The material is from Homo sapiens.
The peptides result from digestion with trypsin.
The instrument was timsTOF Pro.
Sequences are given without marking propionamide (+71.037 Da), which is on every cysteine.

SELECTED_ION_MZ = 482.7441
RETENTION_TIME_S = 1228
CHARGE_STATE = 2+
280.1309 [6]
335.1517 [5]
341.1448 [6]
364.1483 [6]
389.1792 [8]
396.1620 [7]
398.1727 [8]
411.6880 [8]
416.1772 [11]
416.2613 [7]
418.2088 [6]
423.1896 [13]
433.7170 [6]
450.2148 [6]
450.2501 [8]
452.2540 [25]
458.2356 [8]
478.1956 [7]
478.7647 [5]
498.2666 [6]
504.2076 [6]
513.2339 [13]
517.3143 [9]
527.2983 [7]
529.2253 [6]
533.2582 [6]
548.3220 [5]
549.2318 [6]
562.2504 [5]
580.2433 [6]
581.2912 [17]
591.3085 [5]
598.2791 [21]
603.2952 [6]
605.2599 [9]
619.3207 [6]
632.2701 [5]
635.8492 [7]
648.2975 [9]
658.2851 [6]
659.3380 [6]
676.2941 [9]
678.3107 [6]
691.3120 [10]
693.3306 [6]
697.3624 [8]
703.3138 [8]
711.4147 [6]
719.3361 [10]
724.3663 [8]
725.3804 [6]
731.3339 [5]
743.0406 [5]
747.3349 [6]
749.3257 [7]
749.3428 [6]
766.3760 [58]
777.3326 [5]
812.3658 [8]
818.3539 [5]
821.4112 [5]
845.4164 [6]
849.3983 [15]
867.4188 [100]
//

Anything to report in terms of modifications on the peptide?
None to report.

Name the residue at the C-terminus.
K (lysine).

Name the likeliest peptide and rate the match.
PTGQEYAAK
Probability: 0.99

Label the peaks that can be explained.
{"y8": 867.4188, "y7": 766.3760, "y4": 452.2540, "y5": 581.2912, "y8-H2O": 849.3983, "b5": 513.2339, "internal TGQE": 416.1772, "a7": 719.3361, "a6": 648.2975, "b6": 676.2941, "internal GQEY": 478.1956, "b7": 747.3349, "y7-NH3": 749.3428, "internal EYA": 364.1483, "b6-H2O": 658.2851, "b8": 818.3539}